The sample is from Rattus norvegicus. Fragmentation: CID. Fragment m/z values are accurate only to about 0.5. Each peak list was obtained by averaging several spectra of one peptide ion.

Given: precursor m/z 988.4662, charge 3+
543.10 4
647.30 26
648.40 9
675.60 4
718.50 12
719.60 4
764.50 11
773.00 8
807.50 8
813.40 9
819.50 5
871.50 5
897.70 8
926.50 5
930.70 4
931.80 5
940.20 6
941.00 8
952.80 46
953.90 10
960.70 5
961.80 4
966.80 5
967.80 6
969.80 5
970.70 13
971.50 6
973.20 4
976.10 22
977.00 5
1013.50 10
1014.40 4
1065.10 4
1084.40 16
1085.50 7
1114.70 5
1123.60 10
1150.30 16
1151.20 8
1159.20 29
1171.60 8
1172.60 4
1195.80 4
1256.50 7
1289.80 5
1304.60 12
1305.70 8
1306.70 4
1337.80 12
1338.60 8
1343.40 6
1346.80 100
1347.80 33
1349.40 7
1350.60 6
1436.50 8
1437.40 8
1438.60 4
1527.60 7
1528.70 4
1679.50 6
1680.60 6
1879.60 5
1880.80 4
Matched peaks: y5 647.30; y6 +A 718.50; y7 +T 819.50; y10 +PPA 1084.40; y11 +S 1171.60; y15 1527.60; y15++ 764.50; y20++ 976.10; b9 926.50; b10 +S 1013.50; b14++ 675.60; b15 +S 1436.50; b24++ 1123.60; b25++ +A 1159.20; b28++ +PYD 1346.80; b24-H2O++ 1114.70; b25-H2O++ 1150.30; b28-H2O++ 1337.80; y5 13C 648.40; y6 13C 719.60; b10 13C 1014.40; y10 13C 1085.50; y11 13C 1172.60; b15 13C 1437.40; y15 13C 1528.70
Assignment: AAKPC[+57.0215]PTEASPPAASPSGDSPPATAPYDPR (fairly confident, 90%)
Modifications: carbamidomethylation on C5
Elemental formula: C127H195N35O45S
Calculated monoisotopic mass: 2962.3767 Da
Bonds covered: 10 of 29